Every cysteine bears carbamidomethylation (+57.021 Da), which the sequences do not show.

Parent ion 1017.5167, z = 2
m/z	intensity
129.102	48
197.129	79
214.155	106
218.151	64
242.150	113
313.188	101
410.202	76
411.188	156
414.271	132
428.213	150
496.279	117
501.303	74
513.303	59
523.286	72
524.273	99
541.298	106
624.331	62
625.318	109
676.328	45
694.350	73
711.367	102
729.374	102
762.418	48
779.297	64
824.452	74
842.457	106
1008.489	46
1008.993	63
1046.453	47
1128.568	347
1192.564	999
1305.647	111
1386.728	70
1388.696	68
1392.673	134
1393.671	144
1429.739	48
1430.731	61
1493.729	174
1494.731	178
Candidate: QLADITSLPGM(ox)ENFSPVAK
Assignment confidence: 99%
Elemental formula: C89H144N22O30S | Mass error: +2.4 ppm | Backbone bonds with an ion: 11 of 18 | Observed mass: 2033.019 Da | Residues whose order the peaks leave open: Q1-L2, P9-E12, N13-F14, P16-V17, A18-K19
What each peak is:
y2 218.15
y4 414.27
y5 501.30
y7 762.42
y11 1192.56
y12 1305.65
y13 1392.67
y14 1493.73
b2 242.15
b3 313.19
b4 428.21
b5 541.30
b7 729.37
b8 842.46
y1-H2O 129.10
y11-CH4SO 1128.57
y14-CH4SO 1429.74
b4-H2O 410.20
b4-NH3 411.19
b5-H2O 523.29
b5-NH3 524.27
b6-H2O 624.33
b6-NH3 625.32
b7-H2O 711.37
b8-H2O 824.45
a2 214.16
a5 513.30
parent-NH3^2+ 1008.99
internal PV 197.13
y13 isotope 1393.67
y14-CH4SO isotope 1430.73
y14 isotope 1494.73

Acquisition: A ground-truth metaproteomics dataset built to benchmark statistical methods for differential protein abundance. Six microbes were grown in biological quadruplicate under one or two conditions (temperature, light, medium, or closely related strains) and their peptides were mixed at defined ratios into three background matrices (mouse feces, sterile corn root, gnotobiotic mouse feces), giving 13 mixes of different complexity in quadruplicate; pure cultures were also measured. Proteins were proteolysed with trypsin. The peptide ions were fragmented by HCD; the mass spectrometer was Orbitrap Exploris 480.